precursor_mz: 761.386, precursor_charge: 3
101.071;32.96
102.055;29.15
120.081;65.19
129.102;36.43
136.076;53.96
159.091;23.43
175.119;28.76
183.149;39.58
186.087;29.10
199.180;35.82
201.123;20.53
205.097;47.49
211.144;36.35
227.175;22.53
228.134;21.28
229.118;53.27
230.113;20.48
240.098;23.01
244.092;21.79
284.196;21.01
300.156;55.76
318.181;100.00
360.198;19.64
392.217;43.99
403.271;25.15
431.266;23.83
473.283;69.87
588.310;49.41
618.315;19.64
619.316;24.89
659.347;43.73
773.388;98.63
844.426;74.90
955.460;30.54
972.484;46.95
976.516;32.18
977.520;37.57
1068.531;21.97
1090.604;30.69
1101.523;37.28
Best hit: IDALNANINELEQANADLNAR, 99%
Mods: none; Molecular formula: C94H156N30O36; Calculated monoisotopic mass: 2281.1299 Da; Bonds covered: 12 of 20; Observed mass: 2281.136 Da; Residues the ladder does not order: I1-D2, L4-E10, N19-A20
Peaks accounted for: 101.071 immonium Q; 102.055 immonium E; 175.119 y1; 186.087 internal NA; 201.123 a2; 228.134 internal LN; 229.118 b2; 244.092 internal NE; 300.156 b3; 360.198 y3; 473.283 y4; 588.310 y5; 659.347 y6; 773.388 y7; 844.426 y8; 955.460 y9-NH3; 972.484 y9; 1068.531 b10; 1101.523 y10

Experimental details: Sample species: Drosophila melanogaster. For digestion, trypsin was used. Instrument used: Q Exactive. Fragmentation used: HCD.